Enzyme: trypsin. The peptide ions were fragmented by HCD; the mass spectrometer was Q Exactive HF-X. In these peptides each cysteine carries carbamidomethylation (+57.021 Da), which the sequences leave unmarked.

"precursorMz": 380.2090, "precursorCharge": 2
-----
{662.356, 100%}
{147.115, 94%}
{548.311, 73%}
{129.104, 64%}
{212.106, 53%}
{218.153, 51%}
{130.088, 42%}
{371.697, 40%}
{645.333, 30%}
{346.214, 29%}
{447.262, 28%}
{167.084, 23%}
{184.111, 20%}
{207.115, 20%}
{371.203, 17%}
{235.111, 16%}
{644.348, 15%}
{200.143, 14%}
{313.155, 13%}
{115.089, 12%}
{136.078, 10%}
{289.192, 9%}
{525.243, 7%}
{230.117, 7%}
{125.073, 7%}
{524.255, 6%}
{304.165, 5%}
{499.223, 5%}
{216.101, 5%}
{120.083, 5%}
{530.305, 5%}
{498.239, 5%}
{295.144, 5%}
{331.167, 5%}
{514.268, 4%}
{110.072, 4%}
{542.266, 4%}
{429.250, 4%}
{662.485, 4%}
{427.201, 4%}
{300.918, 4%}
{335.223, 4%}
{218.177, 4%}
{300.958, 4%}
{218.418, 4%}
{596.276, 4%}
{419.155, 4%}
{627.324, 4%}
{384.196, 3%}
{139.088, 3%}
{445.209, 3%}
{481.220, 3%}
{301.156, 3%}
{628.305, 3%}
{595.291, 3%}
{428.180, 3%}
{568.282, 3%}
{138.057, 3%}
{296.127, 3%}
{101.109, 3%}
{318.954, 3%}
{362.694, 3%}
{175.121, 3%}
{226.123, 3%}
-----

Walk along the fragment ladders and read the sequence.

The precursor's neutral mass is 758.403 Da, given m/z 380.2090 and charge 2+.

y series, C-terminal residue first, counted from water plus a proton (19.018):
y1 147.115: +128.097 = K
y2 218.153: +71.038 = A
y3 289.192: +71.039 = A
y4 346.214: +57.022 = G
y5 447.262: +101.048 = T
y6 548.311: +101.049 = T
y7 662.356: +114.045 = N
Interval from the last y ion to the full peptide (MH+): 97.05 = P

b ions: N-terminus first, starting mass one proton (1.007):
b2 212.106: +211.099 = a gap that may be N + P (this step gives no order)
b3 313.155: +101.049 = T
b ion 542.266: +229.111 = a gap that may be Q + T (this step gives no order)
Interval from the last b ion to the full peptide (MH+ less H2O): 199.13 = a gap that may be A + K (this step gives no order)

The peptide assignment is PNTTGAAK, for which the calculated mass is 758.392 Da.

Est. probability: 0.99
Explained peaks:
y7 662.356
y1 147.115
y6 548.311
y1-H2O 129.104
b2 212.106
y2 218.153
y1-NH3 130.088
p-NH3^2 371.697
y7-NH3 645.333
y4 346.214
y5 447.262
a2 184.111
p-H2O^2 371.203
y7-H2O 644.348
y2-H2O 200.143
b3 313.155
y3 289.192
b6-NH3 525.243
int. TGA 230.117
b6-H2O 524.255
int. NT 216.101
y6-H2O 530.305
b3-H2O 295.144
int. TTGA 331.167
a6 514.268
b6 542.266
y5-H2O 429.250
b7-NH3 596.276
int. TGAA 301.156
b7-H2O 595.291
b3-NH3 296.127
immonium K 101.109